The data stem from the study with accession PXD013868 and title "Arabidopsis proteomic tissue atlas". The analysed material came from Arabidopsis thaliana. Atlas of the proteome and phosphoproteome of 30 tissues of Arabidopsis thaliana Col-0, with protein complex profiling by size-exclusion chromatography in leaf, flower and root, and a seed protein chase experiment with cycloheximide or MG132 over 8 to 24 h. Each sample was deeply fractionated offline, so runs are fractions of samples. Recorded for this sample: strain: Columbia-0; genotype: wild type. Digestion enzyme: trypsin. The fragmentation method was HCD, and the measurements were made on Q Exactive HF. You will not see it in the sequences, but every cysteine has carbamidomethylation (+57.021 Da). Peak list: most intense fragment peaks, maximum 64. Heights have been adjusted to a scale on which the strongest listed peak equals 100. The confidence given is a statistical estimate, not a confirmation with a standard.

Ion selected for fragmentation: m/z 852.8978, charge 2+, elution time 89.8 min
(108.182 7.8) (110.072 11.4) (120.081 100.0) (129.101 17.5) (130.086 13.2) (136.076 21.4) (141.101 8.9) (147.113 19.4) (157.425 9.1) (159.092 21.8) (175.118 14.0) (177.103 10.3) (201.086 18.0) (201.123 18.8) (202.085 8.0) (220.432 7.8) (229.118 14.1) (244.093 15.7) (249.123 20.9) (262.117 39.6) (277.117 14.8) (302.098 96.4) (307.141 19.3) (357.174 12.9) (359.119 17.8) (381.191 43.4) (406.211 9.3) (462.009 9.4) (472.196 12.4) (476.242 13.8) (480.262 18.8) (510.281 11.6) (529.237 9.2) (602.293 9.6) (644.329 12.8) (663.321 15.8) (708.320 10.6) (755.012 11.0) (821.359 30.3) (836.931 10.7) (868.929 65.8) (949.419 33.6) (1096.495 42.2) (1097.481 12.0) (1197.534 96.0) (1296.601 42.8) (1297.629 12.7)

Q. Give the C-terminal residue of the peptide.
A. It is arginine (R).

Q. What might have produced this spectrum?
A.
* GFGFVTFQTEDSVDR (99%)

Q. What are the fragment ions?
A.
* 175.118 = y(1)
* 476.242 = y(4)
* 821.359 = y(7)
* 949.419 = y(8)
* 1096.495 = y(9)
* 1197.534 = y(10)
* 1296.601 = y(11)
* 262.117 = b(3)
* 1097.481 = b(10)-17
* 177.103 = a(2)
* 120.081 = imm. F

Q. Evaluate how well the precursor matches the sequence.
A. The calculated m/z equals 852.8968; accordingly, the error equals +1.1 ppm.

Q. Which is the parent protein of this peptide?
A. F1L3.34 (Q9LNP1), residues 222 to 236 (not unique: other genes encoding it, 3).

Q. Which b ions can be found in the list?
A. b3.

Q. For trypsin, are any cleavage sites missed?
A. No site was missed.